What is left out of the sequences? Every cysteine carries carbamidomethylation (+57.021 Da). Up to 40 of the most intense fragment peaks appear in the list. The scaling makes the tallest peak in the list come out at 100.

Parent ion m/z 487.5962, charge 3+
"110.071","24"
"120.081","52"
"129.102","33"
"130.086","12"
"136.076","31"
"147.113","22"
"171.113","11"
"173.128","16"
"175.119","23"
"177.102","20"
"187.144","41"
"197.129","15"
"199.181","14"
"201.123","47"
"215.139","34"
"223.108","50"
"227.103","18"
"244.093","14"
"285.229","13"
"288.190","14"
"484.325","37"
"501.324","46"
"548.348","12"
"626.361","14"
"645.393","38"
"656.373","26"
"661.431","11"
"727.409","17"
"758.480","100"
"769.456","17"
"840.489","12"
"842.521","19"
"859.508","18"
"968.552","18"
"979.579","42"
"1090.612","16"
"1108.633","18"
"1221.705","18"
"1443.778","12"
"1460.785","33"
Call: SYLEGALTALHASK (85%)
Molecular formula: C65H105N17O21; Monoisotopic mass: 1459.7671 Da; Explained intensity: 23%; Bond coverage: 5 of 13; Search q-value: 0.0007; Precursor neutral mass: 1459.767 Da; Residues the ladder does not order: S1-E4, G5-A6, A9-S13
Explained peaks:
"110.071","24" immonium H
"120.081","52" unassigned
"129.102","33" y1-H2O
"130.086","12" y1-NH3
"136.076","31" immonium Y
"147.113","22" y1
"171.113","11" unassigned
"173.128","16" unassigned
"175.119","23" unassigned
"177.102","20" unassigned
"187.144","41" unassigned
"197.129","15" unassigned
"199.181","14" unassigned
"201.123","47" unassigned
"215.139","34" unassigned
"223.108","50" a2
"227.103","18" unassigned
"244.093","14" unassigned
"285.229","13" unassigned
"288.190","14" unassigned
"484.325","37" unassigned
"501.324","46" unassigned
"548.348","12" unassigned
"626.361","14" y6
"645.393","38" unassigned
"656.373","26" unassigned
"661.431","11" unassigned
"727.409","17" y7
"758.480","100" unassigned
"769.456","17" unassigned
"840.489","12" y8
"842.521","19" unassigned
"859.508","18" unassigned
"968.552","18" y10
"979.579","42" unassigned
"1090.612","16" unassigned
"1108.633","18" unassigned
"1221.705","18" unassigned
"1443.778","12" unassigned
"1460.785","33" unassigned

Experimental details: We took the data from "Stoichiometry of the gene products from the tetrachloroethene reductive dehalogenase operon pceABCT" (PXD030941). The digestion used trypsin. The measurements were made on Orbitrap Exploris 480.